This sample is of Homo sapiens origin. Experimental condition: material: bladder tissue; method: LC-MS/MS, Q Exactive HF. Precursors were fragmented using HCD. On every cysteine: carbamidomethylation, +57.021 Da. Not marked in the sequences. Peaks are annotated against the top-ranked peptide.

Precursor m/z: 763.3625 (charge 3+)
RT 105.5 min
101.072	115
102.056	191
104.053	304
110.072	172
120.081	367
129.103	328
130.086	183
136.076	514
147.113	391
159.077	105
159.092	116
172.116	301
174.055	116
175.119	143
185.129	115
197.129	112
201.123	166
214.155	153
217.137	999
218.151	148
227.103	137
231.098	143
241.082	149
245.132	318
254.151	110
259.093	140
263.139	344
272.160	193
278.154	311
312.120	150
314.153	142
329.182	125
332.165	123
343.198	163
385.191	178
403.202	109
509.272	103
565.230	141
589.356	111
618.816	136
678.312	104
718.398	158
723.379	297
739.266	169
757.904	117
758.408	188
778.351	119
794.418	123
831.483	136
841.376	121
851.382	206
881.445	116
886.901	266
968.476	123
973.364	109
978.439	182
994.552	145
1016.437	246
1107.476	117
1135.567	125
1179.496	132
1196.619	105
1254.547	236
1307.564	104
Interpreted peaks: 147.113 (y1) | 278.154 (y2) | 565.230 (y5) | 678.312 (y6) | 841.376 (y7) | 978.439 (y8) | 1107.476 (y9) | 1254.547 (y10) | 851.382 (y14++) | 886.901 (y15++) | 245.132 (b2) | 332.165 (b3) | 403.202 (b4) | 129.103 (y1-H2O) | 130.086 (y1-NH3) | 314.153 (b3-H2O) | 385.191 (b4-H2O) | 217.137 (a2) | 159.077 (internal-SA) | 185.129 (internal-AI) | 201.123 (internal-LS) | 254.151 (internal-LSA-H2O) | 272.160 (internal-LSA) | 343.198 (internal-SAIA) | 102.056 (imm E) | 104.053 (imm M) | 110.072 (imm H) | 120.081 (imm F) | 136.076 (imm Y)
Rank 1: MLSAIAFSNVFEHYLGDDMK
Probability: 99%
Competing matches: n/a
Modified residues: none
Formula: C103H154N24O31S2
Bonds covered: 13 of 19
From protein: Dolichyl-diphosphooligosaccharide--protein glycosyltransferase subunit STT3B (STT3B, Q8TCJ2)
Position in protein: 470-489